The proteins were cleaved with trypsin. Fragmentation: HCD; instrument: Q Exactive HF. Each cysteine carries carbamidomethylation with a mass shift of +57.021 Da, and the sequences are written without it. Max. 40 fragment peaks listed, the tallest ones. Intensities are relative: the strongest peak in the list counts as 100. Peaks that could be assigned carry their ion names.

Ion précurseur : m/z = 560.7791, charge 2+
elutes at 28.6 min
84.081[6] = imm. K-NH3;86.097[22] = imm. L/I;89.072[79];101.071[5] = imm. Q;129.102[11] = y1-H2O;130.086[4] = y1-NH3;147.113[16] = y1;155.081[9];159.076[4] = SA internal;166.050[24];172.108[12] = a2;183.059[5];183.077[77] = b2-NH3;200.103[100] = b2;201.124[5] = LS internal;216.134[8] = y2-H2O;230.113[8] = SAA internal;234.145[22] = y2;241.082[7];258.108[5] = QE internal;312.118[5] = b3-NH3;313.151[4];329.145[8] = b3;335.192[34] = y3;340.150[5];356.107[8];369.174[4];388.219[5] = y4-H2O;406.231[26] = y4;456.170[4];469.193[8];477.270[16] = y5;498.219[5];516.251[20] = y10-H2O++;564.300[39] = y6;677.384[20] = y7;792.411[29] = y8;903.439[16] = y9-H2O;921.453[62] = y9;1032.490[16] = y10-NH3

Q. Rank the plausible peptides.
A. AQEDLSAATSK, 0.99

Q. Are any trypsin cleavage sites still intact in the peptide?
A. Zero.

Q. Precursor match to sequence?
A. The deviation from the calculated m/z of 560.7777 is +2.6 ppm.

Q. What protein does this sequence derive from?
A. Tropomyosin isoforms a/b/d/f (lev-11, Q22866, Caenorhabditis elegans), residues 60 to 70.